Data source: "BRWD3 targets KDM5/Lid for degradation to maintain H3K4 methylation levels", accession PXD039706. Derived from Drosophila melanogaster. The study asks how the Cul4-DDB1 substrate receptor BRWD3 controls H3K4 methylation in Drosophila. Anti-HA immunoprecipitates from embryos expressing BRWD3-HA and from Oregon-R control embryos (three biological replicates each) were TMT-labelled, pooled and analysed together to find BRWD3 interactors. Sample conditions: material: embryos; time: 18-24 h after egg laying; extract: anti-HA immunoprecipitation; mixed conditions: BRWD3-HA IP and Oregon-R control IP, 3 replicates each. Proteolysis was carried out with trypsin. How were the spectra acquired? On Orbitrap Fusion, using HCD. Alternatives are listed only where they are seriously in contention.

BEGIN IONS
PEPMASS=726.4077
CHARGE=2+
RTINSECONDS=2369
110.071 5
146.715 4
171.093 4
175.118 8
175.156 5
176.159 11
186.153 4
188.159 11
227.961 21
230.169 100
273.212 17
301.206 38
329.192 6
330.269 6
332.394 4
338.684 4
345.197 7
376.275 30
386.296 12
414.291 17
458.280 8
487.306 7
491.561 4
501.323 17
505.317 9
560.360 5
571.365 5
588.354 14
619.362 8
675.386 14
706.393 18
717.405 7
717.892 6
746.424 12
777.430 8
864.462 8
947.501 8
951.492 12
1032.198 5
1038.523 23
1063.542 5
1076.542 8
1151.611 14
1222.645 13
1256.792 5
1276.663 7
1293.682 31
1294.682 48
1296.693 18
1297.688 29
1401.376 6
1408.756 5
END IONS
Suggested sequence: (tmt)-ALSSSASNEK(tmt)
Confidence: high, 99%
Other contenders: -
Chemical formula: C55[13C]8H108N14[15N]2O22; Monoisotopic mass: 1450.8033 Da; Mass error: -1.7 ppm; From protein: Protein MON2 homolog (mon2, Q9VLT1); Protein positions: 1050-1059; Protein's organism: Drosophila melanogaster; Neutral mass: 1450.801 Da
Peak assignments: 376.28 (y1+ +K(tmt)), 505.32 (y2+ +E), 619.36 (y3+ +N), 706.39 (y4+ +S), 777.43 (y5+ +A), 864.46 (y6+ +S), 951.49 (y7+ +S), 1038.52 (y8+ +S), 1151.61 (y9+ +L), 301.21 (b1+ +(tmt)-A), 414.29 (b2+ +L), 501.32 (b3+ +S), 588.35 (b4+ +S), 675.39 (b5+ +S), 746.42 (b6+ +A), 947.50 (b8+ +SN), 1076.54 (b9+ +E), 487.31 (y2-H2O+), 273.21 (a1+), 386.30 (a2+), 560.36 (a4+), 717.41 (prec-H2O++), 717.89 (prec-NH3++), 230.17 (intact tag)